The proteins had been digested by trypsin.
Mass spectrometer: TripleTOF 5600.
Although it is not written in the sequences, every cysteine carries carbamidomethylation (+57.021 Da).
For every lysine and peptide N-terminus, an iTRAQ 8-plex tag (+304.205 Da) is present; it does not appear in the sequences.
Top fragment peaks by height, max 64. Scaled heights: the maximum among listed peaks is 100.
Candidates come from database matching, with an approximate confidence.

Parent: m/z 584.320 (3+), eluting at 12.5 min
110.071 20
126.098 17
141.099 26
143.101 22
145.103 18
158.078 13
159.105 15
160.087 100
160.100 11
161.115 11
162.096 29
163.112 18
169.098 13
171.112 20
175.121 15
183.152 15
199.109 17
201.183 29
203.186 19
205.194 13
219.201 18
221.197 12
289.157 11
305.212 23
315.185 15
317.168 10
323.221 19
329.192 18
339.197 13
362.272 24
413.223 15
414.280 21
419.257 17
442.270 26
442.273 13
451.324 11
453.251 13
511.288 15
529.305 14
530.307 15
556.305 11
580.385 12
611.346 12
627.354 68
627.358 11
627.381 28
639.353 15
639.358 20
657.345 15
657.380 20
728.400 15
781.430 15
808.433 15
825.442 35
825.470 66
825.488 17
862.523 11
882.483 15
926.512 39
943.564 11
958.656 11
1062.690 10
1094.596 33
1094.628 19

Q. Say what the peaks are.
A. 175.121 -> y1; 289.157 -> y2; 530.307 -> y4; 627.358 -> y5; 728.400 -> y6; 825.470 -> y7; 1094.596 -> y10; 442.270 -> b1; 529.305 -> b2; 825.442 -> b5; 413.223 -> b5 2+; 926.512 -> b6; 511.288 -> b2-H2O; 639.353 -> b3-H2O; 808.433 -> b5-NH3; 414.280 -> a1; 110.071 -> immonium H; 305.212 -> whole tag

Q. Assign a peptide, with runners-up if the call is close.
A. HSQPATPTPLQNR
Posterior probability: 99%
Could also be: none close